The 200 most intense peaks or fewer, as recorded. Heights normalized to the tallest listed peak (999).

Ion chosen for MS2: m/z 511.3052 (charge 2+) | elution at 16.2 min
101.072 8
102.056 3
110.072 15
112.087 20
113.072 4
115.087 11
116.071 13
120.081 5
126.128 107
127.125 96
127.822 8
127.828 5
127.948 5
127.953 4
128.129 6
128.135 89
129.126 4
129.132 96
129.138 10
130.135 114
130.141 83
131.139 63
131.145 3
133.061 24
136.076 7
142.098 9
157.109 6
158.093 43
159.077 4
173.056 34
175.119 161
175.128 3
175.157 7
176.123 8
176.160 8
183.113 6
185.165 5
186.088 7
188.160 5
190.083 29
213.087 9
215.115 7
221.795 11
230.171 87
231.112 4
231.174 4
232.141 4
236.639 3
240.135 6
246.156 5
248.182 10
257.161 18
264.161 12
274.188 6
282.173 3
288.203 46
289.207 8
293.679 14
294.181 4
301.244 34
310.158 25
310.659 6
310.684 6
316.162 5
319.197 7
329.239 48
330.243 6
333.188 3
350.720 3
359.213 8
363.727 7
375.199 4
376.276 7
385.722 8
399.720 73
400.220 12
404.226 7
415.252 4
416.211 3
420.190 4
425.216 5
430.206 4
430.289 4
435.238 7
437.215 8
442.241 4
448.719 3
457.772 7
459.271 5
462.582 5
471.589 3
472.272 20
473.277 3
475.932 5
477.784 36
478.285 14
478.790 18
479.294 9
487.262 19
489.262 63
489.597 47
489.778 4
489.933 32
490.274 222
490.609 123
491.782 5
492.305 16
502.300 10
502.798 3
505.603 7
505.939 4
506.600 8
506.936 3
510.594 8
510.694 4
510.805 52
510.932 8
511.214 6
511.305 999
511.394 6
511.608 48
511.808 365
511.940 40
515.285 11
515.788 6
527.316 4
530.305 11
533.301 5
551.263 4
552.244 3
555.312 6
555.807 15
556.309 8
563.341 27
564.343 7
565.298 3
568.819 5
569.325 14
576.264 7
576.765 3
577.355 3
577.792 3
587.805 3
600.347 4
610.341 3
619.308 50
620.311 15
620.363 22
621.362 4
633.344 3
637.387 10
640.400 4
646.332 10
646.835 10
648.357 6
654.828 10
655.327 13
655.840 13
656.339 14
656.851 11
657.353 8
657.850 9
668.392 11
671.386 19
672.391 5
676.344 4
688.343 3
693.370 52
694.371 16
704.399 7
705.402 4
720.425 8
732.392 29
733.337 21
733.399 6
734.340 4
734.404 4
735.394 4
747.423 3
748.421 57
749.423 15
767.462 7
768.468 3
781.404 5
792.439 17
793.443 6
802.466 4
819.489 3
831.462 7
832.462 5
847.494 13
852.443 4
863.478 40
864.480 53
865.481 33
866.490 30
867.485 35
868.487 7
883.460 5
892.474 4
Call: [TMT6plex]-VYAGQVR (99%)
Modified residues: a TMT 6/10/11-plex tag on the N-terminus | Molecular formula: C43[13C]4H77N12[15N]O12 | Calculated mass: 1020.5919 Da | Error: +3.8 ppm | Explained intensity: 57% | Bond coverage: 6 of 6 | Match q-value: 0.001 | Taxon: Oceanidesulfovibrio marinus | Precursor neutral mass: 1020.596 Da | Order taken from the database: none
Assignments:
| m/z | ion |
|---|---|
| 175.119 | y1 |
| 274.188 | y2 |
| 459.271 | y4 |
| 530.305 | y5 |
| 693.370 | y6 |
| 329.239 | b1 |
| 492.305 | b2 |
| 563.341 | b3 |
| 620.363 | b4 |
| 748.421 | b5 |
| 847.494 | b6 |
| 157.109 | y1-H2O |
| 158.093 | y1-NH3 |
| 257.161 | y2-NH3 |
| 442.241 | y4-NH3 |
| 676.344 | y6-NH3 |
| 301.244 | a1 |
| 720.425 | a5 |
| 819.489 | a6 |
| 502.300 | precursor-H2O++ |
| 511.305 | precursor++ |
| 420.190 | internal YAGQ |
| 101.072 | immonium Q |
| 112.087 | immonium R-NH3 |
| 136.076 | immonium Y |
| 230.171 | cleaved tag |
| 126.128 | reporter |
| 127.125 | reporter |
| 128.129 | reporter |
| 128.135 | reporter |
| 129.126 | reporter |
| 129.132 | reporter |
| 129.138 | reporter |
| 130.135 | reporter |
| 130.141 | reporter |
| 131.139 | reporter |
| 131.145 | reporter |
| 176.123 | y1 M+1 |
| 231.174 | cleaved tag M+1 |
| 330.243 | b1 M+1 |
| 502.798 | precursor-H2O++ M+1 |
| 511.808 | precursor++ M+1 |
| 564.343 | b3 M+1 |
| 621.362 | b4 M+1 |
| 694.371 | y6 M+1 |
| 749.423 | b5 M+1 |

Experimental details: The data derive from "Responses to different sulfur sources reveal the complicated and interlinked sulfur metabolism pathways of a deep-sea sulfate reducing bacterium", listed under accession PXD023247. The biological source of the sample is Oceanidesulfovibrio marinus. The sample: run type: fraction series; strain: CS1; material: cells. Enzyme used for proteolysis: trypsin. Instrument and fragmentation method: Q Exactive Plus, HCD.